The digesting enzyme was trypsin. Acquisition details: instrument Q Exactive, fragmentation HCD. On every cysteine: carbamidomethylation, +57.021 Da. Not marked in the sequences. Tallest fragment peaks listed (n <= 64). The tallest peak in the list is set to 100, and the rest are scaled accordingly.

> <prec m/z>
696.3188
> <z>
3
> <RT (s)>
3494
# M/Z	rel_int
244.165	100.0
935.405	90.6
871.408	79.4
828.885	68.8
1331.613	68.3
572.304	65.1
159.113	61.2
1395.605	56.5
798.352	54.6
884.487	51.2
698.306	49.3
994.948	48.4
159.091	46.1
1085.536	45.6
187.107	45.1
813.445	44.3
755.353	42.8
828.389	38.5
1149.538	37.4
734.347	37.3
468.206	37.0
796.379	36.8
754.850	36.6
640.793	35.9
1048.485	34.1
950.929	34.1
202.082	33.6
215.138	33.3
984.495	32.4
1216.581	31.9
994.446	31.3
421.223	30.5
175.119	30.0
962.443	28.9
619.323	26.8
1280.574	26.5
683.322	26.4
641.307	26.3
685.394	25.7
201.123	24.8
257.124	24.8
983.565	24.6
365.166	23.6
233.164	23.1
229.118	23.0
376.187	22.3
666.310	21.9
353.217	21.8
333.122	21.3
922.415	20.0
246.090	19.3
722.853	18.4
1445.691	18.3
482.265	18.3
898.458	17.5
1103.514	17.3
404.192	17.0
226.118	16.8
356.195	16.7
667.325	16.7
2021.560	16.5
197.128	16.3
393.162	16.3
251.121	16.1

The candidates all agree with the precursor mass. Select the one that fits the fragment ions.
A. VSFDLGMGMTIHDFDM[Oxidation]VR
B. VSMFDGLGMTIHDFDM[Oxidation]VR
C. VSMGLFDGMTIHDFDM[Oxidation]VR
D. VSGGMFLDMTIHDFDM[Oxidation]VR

D.

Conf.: secure
Ion assignments: y1 = 175.119; y3 = 421.223; y5 = 683.322; y6 = 798.352; y7 = 935.405; y7^2 = 468.206; y8 = 1048.485; y9 = 1149.538; y10 = 1280.574; y10^2 = 640.793; y11 = 1395.605; y11^2 = 698.306; y12^2 = 754.850; y13^2 = 828.389; y15^2 = 922.415; y16^2 = 950.929; y17^2 = 994.446; b2 = 187.107; y3-NH3 = 404.192; y5-CH4SO = 619.323; y6-CH4SO = 734.347; y7-CH4SO = 871.408; y8-CH4SO = 984.495; y9-CH4SO = 1085.536; y10-CH4SO = 1216.581; y11-CH4SO = 1331.613; y11-CH4SO^2 = 666.310; y12-CH4SO^2 = 722.853; y13-CH4SO^2 = 796.379; y17-CH4SO^2 = 962.443; b3-H2O = 226.118; a2 = 159.113; internal SGG = 202.082; internal GGM = 246.090; internal SGGM = 333.122; internal FLD = 376.187; internal GGMF = 393.162; y12^2+i = 755.353; y13^2+i = 828.885; y17^2+i = 994.948